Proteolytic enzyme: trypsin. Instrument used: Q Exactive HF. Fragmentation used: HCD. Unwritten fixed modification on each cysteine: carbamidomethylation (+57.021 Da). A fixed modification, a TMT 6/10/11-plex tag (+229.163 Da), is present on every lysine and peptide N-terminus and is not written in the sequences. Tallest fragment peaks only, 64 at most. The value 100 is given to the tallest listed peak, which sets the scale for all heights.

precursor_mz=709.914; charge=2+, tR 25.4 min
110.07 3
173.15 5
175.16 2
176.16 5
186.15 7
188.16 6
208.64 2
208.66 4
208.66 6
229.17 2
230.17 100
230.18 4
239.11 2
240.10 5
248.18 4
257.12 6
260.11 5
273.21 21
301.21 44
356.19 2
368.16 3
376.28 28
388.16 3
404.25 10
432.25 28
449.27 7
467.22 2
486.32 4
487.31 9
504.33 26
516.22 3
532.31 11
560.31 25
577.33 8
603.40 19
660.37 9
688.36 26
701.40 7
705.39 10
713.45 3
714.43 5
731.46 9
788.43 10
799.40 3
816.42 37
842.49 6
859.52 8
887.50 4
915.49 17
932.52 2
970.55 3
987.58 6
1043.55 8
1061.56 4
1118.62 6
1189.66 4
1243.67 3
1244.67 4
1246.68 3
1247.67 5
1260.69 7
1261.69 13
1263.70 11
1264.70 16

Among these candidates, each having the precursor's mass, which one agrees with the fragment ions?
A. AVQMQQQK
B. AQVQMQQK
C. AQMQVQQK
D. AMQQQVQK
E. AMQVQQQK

(D)
b and y ions matched: 6 for A, 6 for B, 10 for C, 14 for D and 10 for E.

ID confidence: secure, 99%
Ion assignments: 230.17 is intact tag; 301.21 is b1; 816.42 is b5; 432.25 is b2; 376.28 is y1; 504.33 is y2; 688.36 is b4; 560.31 is b3; 273.21 is a1; 603.40 is y3; 915.49 is b6; 532.31 is a3; 788.43 is a5; 404.25 is a2; 731.46 is y4; 487.31 is y2-NH3; 660.37 is a4; 859.52 is y5; 1043.55 is b7; 701.40 is precursor-NH3²⁺; 257.12 is internal-QQ; 1118.62 is y7; 842.49 is y5-NH3; 987.58 is y6; 260.11 is internal-MQ; 714.43 is y4-NH3; 887.50 is a6; 486.32 is y2-H2O; 799.40 is b5-NH3; 970.55 is y6-NH3; 713.45 is y4-H2O; 516.22 is internal-MQQQ; 388.16 is internal-MQQ; 356.19 is internal-QQV